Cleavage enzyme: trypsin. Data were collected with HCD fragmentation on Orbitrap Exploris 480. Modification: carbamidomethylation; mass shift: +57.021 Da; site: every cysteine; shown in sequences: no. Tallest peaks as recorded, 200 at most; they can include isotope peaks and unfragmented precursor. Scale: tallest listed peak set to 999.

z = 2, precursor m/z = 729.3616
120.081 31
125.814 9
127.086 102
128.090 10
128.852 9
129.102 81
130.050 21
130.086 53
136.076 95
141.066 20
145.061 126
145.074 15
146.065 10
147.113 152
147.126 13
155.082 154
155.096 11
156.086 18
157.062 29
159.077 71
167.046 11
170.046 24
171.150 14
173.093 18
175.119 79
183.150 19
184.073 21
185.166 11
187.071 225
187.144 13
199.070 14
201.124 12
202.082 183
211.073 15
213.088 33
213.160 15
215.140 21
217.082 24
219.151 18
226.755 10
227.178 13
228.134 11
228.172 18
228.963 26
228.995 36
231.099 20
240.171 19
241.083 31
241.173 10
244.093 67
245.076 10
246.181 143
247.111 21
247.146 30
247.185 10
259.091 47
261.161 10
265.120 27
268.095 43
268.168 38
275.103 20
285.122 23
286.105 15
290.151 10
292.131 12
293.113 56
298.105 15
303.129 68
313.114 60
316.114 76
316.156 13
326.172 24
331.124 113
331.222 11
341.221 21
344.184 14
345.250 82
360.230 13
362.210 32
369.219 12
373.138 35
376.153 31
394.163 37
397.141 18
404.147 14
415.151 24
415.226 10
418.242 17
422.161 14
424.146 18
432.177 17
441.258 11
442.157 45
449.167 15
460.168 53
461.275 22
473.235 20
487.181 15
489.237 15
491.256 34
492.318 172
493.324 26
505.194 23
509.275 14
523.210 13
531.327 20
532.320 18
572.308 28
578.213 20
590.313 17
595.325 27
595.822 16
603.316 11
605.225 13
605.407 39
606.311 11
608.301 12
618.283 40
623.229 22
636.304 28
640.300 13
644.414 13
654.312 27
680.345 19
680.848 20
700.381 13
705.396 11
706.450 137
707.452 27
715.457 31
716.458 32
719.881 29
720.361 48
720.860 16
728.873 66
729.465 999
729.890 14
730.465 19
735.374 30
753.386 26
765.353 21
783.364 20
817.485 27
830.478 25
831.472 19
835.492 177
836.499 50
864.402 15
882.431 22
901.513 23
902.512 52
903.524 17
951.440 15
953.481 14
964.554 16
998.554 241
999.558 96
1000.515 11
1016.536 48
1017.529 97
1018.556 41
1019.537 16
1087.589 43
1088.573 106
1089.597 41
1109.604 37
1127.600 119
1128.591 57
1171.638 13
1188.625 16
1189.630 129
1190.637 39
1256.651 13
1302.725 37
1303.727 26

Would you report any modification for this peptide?
No, none.

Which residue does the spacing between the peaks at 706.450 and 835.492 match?
For a gap of 129.042, the match is glutamate (E), with residue mass 129.043.

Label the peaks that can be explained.
F immonium = 120.081, y1-18 = 129.102, y1-17 = 130.086, Y immonium = 136.076, b2 = 145.061, b2 13C = 146.065, y1 = 147.113, int(GE-28) = 159.077, b3-18 = 184.073, int(GE) = 187.071, int(TI-28) = 187.144, b3 = 202.082, int(ET-18) = 213.088, int(TI) = 215.140, int(FV-28) = 219.151, y2-18 = 228.172, int(ET) = 231.099, int(EE-18) = 241.083, int(GGE) = 244.093, y2 = 246.181, int(FV) = 247.146, y2 13C = 247.185, int(EE) = 259.091, int(IF) = 261.161, int(EY-28) = 265.120, int(EY-18) = 275.103, int(EY) = 293.113, int(GEE-18) = 298.105, a4 = 303.129, b4-18 = 313.114, int(GEE) = 316.114, int(ETI-18) = 326.172, b4 = 331.124, int(ETI) = 344.184, y3 = 345.250, int(IFV) = 360.230, int(TIF) = 362.210, int(GGEE) = 373.138, int(YET-18) = 376.153, int(YET) = 394.163, b5-18 = 442.157, b5 = 460.168, int(TIFV) = 461.275, y4 = 492.318, y4 13C = 493.324, b6-18 = 605.225, y5 = 605.407, b6 = 623.229, y6 = 706.450, y6 13C = 707.452, parent-18(2+) = 720.361, parent-18(2+) 13C = 720.860, y7-18 = 817.485, y7 = 835.492, y7 13C = 836.499, y8 = 998.554, y8 13C = 999.558, y9 = 1127.600, y10 = 1256.651

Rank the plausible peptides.
SGGEEYETIFVVK
Chance of being right: 99%

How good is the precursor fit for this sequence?
Theoretical m/z 729.3616; mass error 0.0 ppm.